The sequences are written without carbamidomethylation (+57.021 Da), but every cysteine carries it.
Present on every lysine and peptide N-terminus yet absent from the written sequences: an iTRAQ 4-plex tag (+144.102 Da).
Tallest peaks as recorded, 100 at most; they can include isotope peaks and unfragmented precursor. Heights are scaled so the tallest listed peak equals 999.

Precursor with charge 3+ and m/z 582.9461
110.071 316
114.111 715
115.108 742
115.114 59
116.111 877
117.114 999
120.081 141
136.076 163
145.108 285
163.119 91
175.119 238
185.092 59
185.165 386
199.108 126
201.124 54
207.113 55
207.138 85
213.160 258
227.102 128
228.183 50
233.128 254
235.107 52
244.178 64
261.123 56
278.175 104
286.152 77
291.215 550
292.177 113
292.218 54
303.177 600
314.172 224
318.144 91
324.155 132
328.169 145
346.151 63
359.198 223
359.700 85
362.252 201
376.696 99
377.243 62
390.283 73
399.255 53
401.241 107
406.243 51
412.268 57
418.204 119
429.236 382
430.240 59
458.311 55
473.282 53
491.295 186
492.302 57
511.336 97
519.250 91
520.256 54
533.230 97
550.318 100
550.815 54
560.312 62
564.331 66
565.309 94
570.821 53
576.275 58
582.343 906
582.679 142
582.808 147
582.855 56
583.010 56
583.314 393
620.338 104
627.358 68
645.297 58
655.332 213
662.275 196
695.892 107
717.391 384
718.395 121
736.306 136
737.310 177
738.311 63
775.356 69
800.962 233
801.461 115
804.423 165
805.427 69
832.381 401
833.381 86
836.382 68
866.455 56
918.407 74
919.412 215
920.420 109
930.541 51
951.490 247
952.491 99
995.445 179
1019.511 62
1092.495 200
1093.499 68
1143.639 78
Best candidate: FHPEPYGLEDDQR, probability 99%
Modified residues: only the fixed ones | Theoretical neutral mass: 1745.8131 Da | Mass error: +1.9 ppm | Measured neutral mass: 1745.816 Da
Ions assigned: 175.119 y1+ | 303.177 y2+ | 418.204 y3+ | 533.230 y4+ | 662.275 y5+ | 775.356 y6+ | 832.381 y7+ | 995.445 y8+ | 1092.495 y9+ | 292.177 b1+ | 429.236 b2+ | 655.332 b4+ | 328.169 b4++ | 376.696 b5++ | 286.152 y2-NH3+ | 401.241 a2+ | 318.144 internal-PYG | 324.155 internal-PEP | 110.071 imm. H | 120.081 imm. F | 136.076 imm. Y | 145.108 tag ion | 114.111 tag reporter | 115.108 tag reporter | 115.114 tag reporter | 116.111 tag reporter | 117.114 tag reporter | 430.240 b2+ isotope | 833.381 y7+ isotope | 1093.499 y9+ isotope

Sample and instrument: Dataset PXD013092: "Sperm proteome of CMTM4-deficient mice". The sample originates from Mus musculus. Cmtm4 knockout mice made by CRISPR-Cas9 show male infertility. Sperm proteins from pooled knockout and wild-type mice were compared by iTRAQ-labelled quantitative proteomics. Experimental condition: material: sperm; itraq mix: Cmtm4 knockout and wild type. Protease for the digest: trypsin. Instrument: Q Exactive.